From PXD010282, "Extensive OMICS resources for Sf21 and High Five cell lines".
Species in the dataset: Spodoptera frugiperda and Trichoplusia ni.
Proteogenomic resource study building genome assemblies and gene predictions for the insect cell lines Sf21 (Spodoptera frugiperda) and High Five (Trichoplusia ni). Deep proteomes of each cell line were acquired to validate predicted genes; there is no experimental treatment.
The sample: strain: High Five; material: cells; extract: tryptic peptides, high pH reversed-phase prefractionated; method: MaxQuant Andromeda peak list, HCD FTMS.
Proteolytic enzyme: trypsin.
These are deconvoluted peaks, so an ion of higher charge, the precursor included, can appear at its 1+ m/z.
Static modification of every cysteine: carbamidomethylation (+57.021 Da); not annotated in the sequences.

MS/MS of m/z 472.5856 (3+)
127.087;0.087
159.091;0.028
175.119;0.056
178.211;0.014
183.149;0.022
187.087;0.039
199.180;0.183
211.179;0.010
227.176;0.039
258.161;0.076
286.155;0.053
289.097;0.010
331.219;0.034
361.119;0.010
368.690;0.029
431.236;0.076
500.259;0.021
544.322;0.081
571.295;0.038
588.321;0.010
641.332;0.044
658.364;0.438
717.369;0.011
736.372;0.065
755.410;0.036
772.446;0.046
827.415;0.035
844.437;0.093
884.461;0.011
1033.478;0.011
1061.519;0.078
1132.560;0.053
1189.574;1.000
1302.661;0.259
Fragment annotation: 175.119 -> y(1), 199.180 -> a(2), 227.176 -> b(2), 286.155 -> y(5)-NH3 2+, 289.097 -> internal GAC, 331.219 -> y(2), 361.119 -> internal ACE, 500.259 -> y(4)-NH3, 571.295 -> y(5)-NH3, 588.321 -> y(5), 755.410 -> y(7)-NH3, 772.446 -> y(7), 884.461 -> y(8)-NH3, 1061.519 -> y(9), 1132.560 -> y(10), 1189.574 -> y(11), 1302.661 -> y(12)
Peptide call: LLGACEALAGERR (prob. 99%)
Calculated mass: 1414.7351 Da | Explained intensity: 63% | Cleavages seen: 8 of 12 | Protein: Sorting nexin-2 isoform X1 (LOC113504885, A0A7E5WRC0) | Location: 271-283 | Organism: Trichoplusia ni | Observed mass: 1414.735 Da | Residues whose order the peaks leave open: C5-E6, A7-L8, A9-E11